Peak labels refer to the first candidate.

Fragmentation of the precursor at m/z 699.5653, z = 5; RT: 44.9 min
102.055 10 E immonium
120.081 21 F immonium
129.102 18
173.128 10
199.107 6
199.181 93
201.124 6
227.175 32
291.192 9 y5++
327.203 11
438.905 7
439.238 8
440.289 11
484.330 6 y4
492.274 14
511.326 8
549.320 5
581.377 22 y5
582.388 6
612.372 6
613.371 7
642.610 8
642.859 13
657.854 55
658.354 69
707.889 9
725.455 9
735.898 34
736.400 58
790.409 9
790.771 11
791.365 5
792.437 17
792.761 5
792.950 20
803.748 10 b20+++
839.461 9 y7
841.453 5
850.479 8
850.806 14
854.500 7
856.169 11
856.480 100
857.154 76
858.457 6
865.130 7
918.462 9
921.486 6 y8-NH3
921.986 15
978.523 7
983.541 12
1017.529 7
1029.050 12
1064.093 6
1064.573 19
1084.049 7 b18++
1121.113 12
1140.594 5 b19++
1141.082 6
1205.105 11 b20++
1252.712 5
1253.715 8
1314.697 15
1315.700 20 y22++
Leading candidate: YVADRMKWLYDNRDLIGGLEFVEEPPVLR
How sure: very likely
Chemical formula: C160H245N41O45S; Calculated mass: 3492.7864 Da; Error: +1.1 ppm; Explained intensity: 13%; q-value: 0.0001; Protein match: Tryptophanase (Amuc_1995, B2UP35); Protein's organism: Akkermansia muciniphila; Precursor neutral mass: 3492.790 Da; Residues whose order the peaks leave open: Y1-K7, W8-G18, F21-V22, P26-R29

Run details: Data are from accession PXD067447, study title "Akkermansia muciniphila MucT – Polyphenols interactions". Material from Akkermansia muciniphila ATCC BAA-835 was analysed. Experimental condition: strain: MucT (ATCC BAA-835); material: cells; medium: basal medium; treatment: vehicle control; time: 12 h. Digestion: trypsin. MS2 spectra: HCD, acquired on Orbitrap Exploris 480.